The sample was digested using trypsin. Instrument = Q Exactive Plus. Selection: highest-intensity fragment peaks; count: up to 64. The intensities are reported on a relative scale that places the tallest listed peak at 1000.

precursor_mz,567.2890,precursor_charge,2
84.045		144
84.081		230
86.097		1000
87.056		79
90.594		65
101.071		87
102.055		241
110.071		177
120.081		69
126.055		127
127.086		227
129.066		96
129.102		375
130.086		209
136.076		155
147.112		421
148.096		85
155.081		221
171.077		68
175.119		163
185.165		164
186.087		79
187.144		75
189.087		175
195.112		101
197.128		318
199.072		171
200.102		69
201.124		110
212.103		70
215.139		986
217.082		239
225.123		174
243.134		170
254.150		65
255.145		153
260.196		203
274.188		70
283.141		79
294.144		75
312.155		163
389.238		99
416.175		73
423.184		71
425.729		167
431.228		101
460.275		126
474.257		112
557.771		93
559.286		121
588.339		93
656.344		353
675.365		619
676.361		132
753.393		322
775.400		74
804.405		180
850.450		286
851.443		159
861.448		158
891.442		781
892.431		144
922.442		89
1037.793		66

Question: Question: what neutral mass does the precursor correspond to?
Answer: From (m/z − 1.00728) × 2 we get 1132.563 Da.

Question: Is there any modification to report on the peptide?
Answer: No, nothing to report.

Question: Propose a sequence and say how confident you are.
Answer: ELSESQAEIK
Match confidence: very strong

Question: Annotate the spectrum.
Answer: imm(E-H2O) = 84.05, imm(K-NH3) = 84.08, imm(L/I) = 86.10, imm(Q) = 101.07, a1 = 102.06, y1-H2O = 129.10, y1-NH3 = 130.09, y1 = 147.11, int SE-CO = 189.09, int SE-H2O = 199.07, int QA = 200.10, int LS = 201.12, a2 = 215.14, int SE = 217.08, b2-H2O = 225.12, b2 = 243.13, y2 = 260.20, b3-H2O = 312.16, y3 = 389.24, int ESQA = 416.18, y4 = 460.28, y5 = 588.34, y6 = 675.37, y7 = 804.41, y8 = 891.44
Another precursor seems to contribute: GAGPPPPPPMSK [z=2] - b2 = 129.07, b3 = 186.09, b4 = 283.14, y5 = 559.29, y6 = 656.34, y7 = 753.39, y8 = 850.45